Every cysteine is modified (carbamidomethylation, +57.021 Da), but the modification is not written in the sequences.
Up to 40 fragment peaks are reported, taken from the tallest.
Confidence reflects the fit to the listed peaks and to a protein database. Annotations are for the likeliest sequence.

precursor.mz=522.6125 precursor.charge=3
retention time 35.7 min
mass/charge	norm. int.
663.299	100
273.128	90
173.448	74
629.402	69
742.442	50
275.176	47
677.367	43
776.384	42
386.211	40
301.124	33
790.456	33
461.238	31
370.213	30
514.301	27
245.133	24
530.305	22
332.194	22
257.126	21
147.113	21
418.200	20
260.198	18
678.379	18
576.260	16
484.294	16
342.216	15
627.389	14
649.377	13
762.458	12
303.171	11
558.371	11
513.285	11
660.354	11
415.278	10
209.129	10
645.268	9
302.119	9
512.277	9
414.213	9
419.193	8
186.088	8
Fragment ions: y1 (147.11); y2 (275.18); y3 (332.19); y4 (461.24); y5 (576.26); y6 (663.30); y7 (776.38); b3 (415.28); b4 (530.31); b5 (677.37); b6 (790.46); b4-H2O (512.28); b5-NH3 (660.35); a5 (649.38); a6 (762.46)
Putative IDs:
#1 [Delta:H(2)C(2)]-KFIDFLISDEGQK [85%]
Theoretical neutral mass: 1564.8137 Da | Explained intensity: 40% | Backbone bonds with an ion: 10 of 12 | Species: Fusobacterium nucleatum | Precursor neutral mass: 1564.816 Da | Stretches of unproven order: K1-I3

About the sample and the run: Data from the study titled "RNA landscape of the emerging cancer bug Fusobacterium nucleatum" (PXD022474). The sample under study is from Fusobacterium nucleatum subsp. nucleatum ATCC 23726. The proteins had been digested by trypsin. Instrument: Orbitrap Fusion (fragmentation by HCD).